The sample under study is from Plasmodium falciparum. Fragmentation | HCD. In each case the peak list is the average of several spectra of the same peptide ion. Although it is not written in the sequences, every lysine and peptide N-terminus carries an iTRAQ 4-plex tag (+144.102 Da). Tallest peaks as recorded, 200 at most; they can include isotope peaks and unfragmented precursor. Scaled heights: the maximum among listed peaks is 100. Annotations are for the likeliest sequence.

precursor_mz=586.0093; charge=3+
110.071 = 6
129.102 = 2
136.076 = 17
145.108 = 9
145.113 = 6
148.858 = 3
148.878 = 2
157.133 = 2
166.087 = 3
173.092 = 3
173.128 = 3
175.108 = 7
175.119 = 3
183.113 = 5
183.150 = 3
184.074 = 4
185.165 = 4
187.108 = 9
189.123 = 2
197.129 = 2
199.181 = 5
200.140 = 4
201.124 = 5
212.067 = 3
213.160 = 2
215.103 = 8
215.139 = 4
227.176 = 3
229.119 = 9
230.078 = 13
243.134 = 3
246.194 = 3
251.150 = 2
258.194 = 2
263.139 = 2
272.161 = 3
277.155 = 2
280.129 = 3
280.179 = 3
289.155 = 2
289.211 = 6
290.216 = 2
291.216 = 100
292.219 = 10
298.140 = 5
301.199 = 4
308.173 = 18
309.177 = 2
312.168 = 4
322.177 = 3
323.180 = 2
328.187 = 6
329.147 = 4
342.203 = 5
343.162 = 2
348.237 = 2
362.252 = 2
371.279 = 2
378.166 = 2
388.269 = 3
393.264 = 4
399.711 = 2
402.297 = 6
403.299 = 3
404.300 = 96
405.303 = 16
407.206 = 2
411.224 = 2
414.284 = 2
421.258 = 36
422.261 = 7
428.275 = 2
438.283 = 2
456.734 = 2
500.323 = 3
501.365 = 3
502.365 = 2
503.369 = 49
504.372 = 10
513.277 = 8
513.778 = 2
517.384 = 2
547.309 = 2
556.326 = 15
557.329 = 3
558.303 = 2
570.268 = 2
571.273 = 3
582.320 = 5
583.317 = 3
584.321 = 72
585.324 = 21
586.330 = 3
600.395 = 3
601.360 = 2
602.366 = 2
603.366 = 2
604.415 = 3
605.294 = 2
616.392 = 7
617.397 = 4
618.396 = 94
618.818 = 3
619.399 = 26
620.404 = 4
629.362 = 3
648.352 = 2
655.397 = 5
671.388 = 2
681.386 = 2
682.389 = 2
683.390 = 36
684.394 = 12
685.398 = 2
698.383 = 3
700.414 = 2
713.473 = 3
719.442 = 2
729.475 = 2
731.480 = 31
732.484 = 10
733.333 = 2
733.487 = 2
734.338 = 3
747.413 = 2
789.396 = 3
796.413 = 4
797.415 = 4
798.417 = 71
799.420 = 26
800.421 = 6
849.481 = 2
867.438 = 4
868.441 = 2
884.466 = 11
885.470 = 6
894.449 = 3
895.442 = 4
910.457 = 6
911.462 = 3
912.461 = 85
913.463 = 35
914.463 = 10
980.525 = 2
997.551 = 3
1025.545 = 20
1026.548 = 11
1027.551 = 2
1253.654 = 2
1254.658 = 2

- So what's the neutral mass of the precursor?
  Neutral mass = 3 × (m/z − 1.00728) = 1755.006 Da.

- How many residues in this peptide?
  12 residues in total.

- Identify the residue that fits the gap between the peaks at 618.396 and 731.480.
  The spacing of 113.084 matches leucine or isoleucine (L/I), whose residue mass is 113.084.

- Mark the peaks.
  y1 = 291.216, y2 = 404.300, y3 = 503.369, y4 = 618.396, y5 = 731.480, b1 = 308.173, b2 = 421.258, b3 = 584.321, b4 = 683.390, b5 = 798.417, b6 = 912.461, b7 = 1025.545, b9 = 1253.654, y5-H2O = 713.473, b6-H2O = 894.449, b6-NH3 = 895.442, a1 = 280.179, a2 = 393.264, a3 = 556.326, a4 = 655.397, a6 = 884.466, a7 = 997.551, internal VI-CO = 185.165, internal VD-CO = 187.108, internal LL-CO = 199.181, internal LD-CO = 201.124, internal VI = 213.160, internal VD = 215.103, internal LL = 227.176, internal LD = 229.119, internal DN = 230.078, internal YV = 263.139, internal IY = 277.155, internal LDV = 328.187, internal VDN = 329.147, internal LLD = 342.203, internal DNL = 343.162, internal YVD = 378.166, Imm-Y = 136.076, cleaved tag = 145.108, y1 isotope = 292.219, b1 isotope = 309.177, y2 isotope = 405.303, b2 isotope = 422.261, y3 isotope = 504.372, a3 isotope = 557.329, b3 isotope = 585.324, b3 2nd isotope = 586.330, y4 isotope = 619.399, y4 2nd isotope = 620.404, b4 isotope = 684.394, b4 2nd isotope = 685.398, y5 isotope = 732.484, y5 2nd isotope = 733.487, b5 isotope = 799.420, b5 2nd isotope = 800.421, a6 isotope = 885.470, b6 isotope = 913.463, b6 2nd isotope = 914.463, b7 isotope = 1026.548, b7 2nd isotope = 1027.551, b9 isotope = 1254.658

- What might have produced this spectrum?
  YIYVDNLLDVIK
Assignment confidence: secure
Other contenders: none close

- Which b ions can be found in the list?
  b1, b2, b3, b4, b5, b6, b7 and b9.

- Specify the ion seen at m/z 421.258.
  For m/z 421.258, the assignment is b2: the first 2 residues (YI), charge 1+.